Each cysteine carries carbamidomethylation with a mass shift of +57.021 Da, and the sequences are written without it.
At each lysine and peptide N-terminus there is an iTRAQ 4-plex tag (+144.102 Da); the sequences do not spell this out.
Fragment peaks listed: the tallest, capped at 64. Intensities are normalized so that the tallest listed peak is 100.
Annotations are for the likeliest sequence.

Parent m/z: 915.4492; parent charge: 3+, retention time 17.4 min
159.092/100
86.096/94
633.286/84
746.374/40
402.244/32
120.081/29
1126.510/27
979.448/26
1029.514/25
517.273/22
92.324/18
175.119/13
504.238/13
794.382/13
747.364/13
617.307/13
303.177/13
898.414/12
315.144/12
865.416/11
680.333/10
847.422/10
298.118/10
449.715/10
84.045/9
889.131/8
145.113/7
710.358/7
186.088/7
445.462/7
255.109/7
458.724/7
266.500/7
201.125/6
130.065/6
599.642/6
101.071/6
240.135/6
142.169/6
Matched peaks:
y1 +R: 175.119
y2 +Q: 303.177
y3 +V: 402.244
y4 +D: 517.273
y5 +Y: 680.333
y6 +N: 794.382
y7 +A: 865.416
y8 +N: 979.448
y9 +F: 1126.510
b3 +ETE: 504.238
b4 +E: 633.286
b5 +I: 746.374
b6 +T: 847.422
y13-H2O++: 747.364
b8-H2O: 1029.514
int(QG): 186.088
int(SL): 201.125
int(WQ): 315.144
imm. E-H2O: 84.045
imm. L/I: 86.096
imm. Q: 101.071
imm. F: 120.081
imm. W: 159.092
Match: ETEEITSLWQGSLFNANYDVQR 0.99
PTMs: only the fixed ones
Calculated mass: 2743.3211 Da
Explained intensity: 82%
Bond coverage: 13 of 21
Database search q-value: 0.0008
Neutral mass: 2743.326 Da

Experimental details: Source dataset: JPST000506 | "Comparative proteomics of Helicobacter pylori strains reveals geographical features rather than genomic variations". The study profiles the whole proteomes of 7 Helicobacter pylori strains by LC-MS/MS. It searches the data against a non-redundant tryptic peptide database built from 52 sequenced H. pylori genomes, so that strains without a sequenced genome can also be analysed. Strains are clustered by proteome profile and compared with genome-based clustering, and phosphorylation sites are identified. Experimental condition: organism: Helicobacter pylori. The digesting enzyme was trypsin.